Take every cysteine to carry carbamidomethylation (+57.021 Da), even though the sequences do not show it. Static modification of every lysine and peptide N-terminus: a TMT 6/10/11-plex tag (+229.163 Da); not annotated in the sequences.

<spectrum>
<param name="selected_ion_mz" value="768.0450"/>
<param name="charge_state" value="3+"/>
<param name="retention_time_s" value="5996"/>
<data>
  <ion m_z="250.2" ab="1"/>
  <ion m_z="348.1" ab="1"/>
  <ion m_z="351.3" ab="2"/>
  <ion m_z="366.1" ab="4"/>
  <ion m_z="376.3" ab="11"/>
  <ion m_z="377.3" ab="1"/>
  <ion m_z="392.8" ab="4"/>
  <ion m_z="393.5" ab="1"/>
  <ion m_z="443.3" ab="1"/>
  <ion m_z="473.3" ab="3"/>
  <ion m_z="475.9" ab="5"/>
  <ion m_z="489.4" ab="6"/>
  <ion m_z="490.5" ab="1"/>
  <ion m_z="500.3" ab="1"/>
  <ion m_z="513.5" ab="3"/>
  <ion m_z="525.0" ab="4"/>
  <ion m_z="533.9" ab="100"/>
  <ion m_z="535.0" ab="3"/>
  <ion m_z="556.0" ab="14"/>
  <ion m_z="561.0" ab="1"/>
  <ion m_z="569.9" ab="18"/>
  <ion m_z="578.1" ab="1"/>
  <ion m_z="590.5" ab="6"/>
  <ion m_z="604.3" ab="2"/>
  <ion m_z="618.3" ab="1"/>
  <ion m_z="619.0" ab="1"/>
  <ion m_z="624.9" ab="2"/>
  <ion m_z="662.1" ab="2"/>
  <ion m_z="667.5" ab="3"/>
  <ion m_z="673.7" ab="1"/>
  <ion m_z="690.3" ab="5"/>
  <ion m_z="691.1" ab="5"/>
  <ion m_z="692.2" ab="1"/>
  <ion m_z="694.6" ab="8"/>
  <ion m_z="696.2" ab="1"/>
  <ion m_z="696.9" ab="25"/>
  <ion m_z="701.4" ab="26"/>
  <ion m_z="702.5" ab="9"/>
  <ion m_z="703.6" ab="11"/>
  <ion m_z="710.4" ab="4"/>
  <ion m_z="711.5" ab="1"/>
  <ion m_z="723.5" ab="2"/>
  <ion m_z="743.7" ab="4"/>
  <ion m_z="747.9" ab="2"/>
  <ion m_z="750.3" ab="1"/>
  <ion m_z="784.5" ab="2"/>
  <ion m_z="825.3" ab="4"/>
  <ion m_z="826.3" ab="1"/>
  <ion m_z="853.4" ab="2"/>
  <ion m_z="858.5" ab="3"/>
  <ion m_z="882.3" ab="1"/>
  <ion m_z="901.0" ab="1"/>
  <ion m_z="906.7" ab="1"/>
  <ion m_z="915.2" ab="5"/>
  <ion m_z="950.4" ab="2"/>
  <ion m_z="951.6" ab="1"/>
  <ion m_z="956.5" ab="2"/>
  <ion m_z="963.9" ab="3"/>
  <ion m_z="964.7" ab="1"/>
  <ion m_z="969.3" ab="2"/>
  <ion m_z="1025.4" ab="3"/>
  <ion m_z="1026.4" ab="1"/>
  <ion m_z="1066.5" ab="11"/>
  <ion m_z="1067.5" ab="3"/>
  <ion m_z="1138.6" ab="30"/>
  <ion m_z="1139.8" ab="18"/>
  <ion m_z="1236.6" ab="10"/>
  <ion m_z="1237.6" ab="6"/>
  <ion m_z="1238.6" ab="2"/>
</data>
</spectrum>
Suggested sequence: AAAGPLDMS(+79.97)LPST(+79.97)PDIK
Confidence: strong
Modified residues: phosphorylation on S9 and phosphorylation on T13; Calculated monoisotopic mass: 2301.1134 Da; Intensity explained: 66%; Cleavages seen: 9 of 16; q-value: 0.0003; Source protein: Cyclic AMP-dependent transcription factor ATF-7 (ATF7, P17544); Organism: Homo sapiens; Order taken from the database: A1-L6, S12-T13, P14-D15
Annotated peaks:
351.3,y4++
376.3,y1
377.3,y1 isotope
392.8,y5-H3PO4++
489.4,y2
490.5,y2 isotope
513.5,b9-H3PO4++
533.9,y7++
569.9,b10-H3PO4++
590.5,y8++
662.1,b12-H3PO4++
667.5,b11++
690.3,y10-H3PO4++
701.4,y4
702.5,y4 isotope
710.4,b6
711.5,b6 isotope
784.5,y5-H3PO4
825.3,b7
826.3,b7 isotope
858.5,b15-H3PO4++
915.2,b16-H3PO4++
956.5,b8
963.9,b16++
1066.5,y7
1067.5,y7 isotope
1138.6,b10-H3PO4
1236.6,b10
1237.6,b10 isotope

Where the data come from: Taxon: Homo sapiens. The sample: strain: HEK293T; material: cells; extract: phosphopeptide enrichment (Fe-NTA); fraction: 5. Protein digestion was performed with trypsin. Data were collected with CID fragmentation on Orbitrap Fusion Lumos. MS2 resolution: low (0.5 m/z tolerance).